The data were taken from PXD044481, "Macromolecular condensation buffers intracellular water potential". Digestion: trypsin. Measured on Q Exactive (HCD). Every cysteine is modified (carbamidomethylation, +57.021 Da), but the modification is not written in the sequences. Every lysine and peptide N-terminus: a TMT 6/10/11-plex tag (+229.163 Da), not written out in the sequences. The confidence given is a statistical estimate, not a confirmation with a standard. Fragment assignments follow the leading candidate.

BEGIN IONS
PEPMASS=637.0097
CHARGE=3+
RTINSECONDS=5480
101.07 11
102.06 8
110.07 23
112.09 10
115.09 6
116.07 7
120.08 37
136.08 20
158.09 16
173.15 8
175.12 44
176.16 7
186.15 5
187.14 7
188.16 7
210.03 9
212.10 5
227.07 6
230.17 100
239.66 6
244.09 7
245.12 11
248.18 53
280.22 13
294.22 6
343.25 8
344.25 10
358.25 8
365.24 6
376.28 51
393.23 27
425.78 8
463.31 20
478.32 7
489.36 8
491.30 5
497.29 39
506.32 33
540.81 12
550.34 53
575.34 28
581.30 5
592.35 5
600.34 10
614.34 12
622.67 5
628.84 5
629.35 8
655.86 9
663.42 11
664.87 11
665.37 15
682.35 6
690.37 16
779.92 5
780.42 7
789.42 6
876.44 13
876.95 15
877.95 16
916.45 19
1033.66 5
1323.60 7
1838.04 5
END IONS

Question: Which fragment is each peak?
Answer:
- 101.07: Imm-Q
- 112.09: Imm-R-NH3
- 120.08: Imm-F
- 136.08: Imm-Y
- 158.09: y1-NH3
- 175.12: y1
- 230.17: intact tag
- 245.12: y2-NH3
- 294.22: b1++
- 358.25: b2++
- 497.29: b4++
- 540.81: b5++
- 581.30: y5
- 614.34: b6++
- 655.86: b7-H2O++
- 664.87: b7++
- 665.37: b7++ iso1
- 682.35: y6
- 779.92: b9-H2O++
- 780.42: b9-NH3++
- 916.45: y8

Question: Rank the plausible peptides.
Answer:
1) KQYDSFTFTASR: almost certain, 99%

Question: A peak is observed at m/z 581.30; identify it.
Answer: The annotation at m/z 581.30 is y5, which stands for the last 5 residues (FTASR), charge 1+.

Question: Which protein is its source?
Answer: Transmembrane emp24 domain-containing protein 7 (Tmed7, D3YZZ5), residues 91 to 102.